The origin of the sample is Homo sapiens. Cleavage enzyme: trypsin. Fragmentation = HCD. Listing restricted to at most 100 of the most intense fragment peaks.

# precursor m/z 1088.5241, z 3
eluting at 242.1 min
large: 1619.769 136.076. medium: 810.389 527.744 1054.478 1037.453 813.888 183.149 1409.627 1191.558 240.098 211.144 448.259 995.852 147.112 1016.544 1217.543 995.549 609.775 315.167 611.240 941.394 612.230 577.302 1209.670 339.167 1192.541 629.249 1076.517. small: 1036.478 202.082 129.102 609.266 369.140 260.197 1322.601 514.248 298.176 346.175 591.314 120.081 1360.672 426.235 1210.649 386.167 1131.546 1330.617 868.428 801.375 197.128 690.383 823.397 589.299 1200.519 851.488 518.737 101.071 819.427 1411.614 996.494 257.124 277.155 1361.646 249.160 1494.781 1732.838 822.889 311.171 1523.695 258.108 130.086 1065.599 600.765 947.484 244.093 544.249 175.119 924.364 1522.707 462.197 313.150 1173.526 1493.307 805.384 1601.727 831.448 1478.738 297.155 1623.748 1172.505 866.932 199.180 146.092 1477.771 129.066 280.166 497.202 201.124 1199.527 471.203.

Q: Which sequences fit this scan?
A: QQEQDPTNLYISNLPLSMDEQELEGMLK
Conf.: 0.99

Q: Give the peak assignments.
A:
101.071  a1+
129.102  y1-H2O+
130.086  y1-NH3+
136.076  imm Y
147.112  y1+
183.149  int(LP-CO)
201.124  int(IS)
202.082  int(SN)
211.144  int(LP)
240.098  b2-NH3+
244.093  int(QD)
249.160  int(LY-CO)
257.124  b2+
258.108  int(QE)
260.197  y2+
277.155  int(LY)
280.166  int(PLS-H2O)
297.155  int(ISN-H2O)
298.176  int(PLS)
313.150  int(PTN)
315.167  int(ISN)
369.140  b3-NH3+
386.167  b3+
426.235  int(PTNL)
448.259  y4+
497.202  b4-NH3+
577.302  y5+
589.299  int(PTNLY)
611.240  b5-H2O+
612.230  b5-NH3+
629.249  b5+
690.383  y6+
801.375  y14-H2O++
810.389  y14++
819.427  y7+
866.932  y15++
924.364  b8-NH3+
941.394  b8+
947.484  y8+
1036.478  b9-H2O+
1037.453  b9-NH3+
1054.478  b9+
1076.517  y9+
1191.558  y10+
1199.527  b10-H2O+
1200.519  b10-NH3+
1217.543  b10+
1322.601  y11+
1330.617  b11+
1409.627  y12+
1522.707  y13+
1619.769  y14+
1732.838  y15+